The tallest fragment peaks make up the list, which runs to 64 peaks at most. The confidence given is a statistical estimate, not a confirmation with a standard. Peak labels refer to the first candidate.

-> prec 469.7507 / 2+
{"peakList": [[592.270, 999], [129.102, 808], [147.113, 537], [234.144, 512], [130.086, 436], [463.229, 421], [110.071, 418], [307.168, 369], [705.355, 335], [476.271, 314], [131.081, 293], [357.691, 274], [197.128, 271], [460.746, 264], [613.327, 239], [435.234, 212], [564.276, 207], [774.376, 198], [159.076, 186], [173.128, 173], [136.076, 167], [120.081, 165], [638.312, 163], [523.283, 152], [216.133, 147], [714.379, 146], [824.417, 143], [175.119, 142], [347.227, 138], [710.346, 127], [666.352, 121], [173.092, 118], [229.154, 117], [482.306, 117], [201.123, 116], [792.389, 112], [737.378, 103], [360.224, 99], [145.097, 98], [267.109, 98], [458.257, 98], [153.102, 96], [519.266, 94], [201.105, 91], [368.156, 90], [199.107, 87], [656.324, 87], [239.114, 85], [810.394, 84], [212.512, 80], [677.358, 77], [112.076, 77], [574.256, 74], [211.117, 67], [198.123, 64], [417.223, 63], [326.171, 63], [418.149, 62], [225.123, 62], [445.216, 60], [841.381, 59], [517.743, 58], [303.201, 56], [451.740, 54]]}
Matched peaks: 147.113 y1; 234.144 y2; 347.227 y3; 476.271 y4; 613.327 y5; 307.168 y5^2; 714.379 y6; 357.691 y6^2; 225.123 b2; 326.171 b3; 463.229 b4; 592.270 b5; 705.355 b6; 792.389 b7; 129.102 y1-H2O; 130.086 y1-NH3; 216.133 y2-H2O; 458.257 y4-H2O; 445.216 b4-H2O; 574.256 b5-H2O; 774.376 b7-H2O; 197.128 a2; 435.234 a4; 564.276 a5; 677.358 a6; 460.746 prec-H2O^2; 173.128 internal LS-CO; 201.123 internal LS; 211.117 internal TH-CO; 239.114 internal TH; 267.109 internal HE; 368.156 internal THE; 110.071 imm. H
Leading candidate: [Gln->pyro-Glu]-QLTHELSK
Conf.: 99%
Chemical formula: C41H67N11O14
Calculated mass: 937.4869 Da
Mass error: -0.1 ppm
Bond coverage: 6 of 7
Order taken from the database: Q1-L2

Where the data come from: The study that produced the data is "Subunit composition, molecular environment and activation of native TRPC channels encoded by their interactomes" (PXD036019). Organisms in this study: Mus musculus and Rattus norvegicus. Experimental condition: material: brain plasma membrane-enriched fraction; genotype: TRPC1 knockout; treatment: affinity purification with anti-TRPC1 antibodies (1A+1B); extract: solubilised in ComplexioLyte CL-91. The digesting enzyme was trypsin.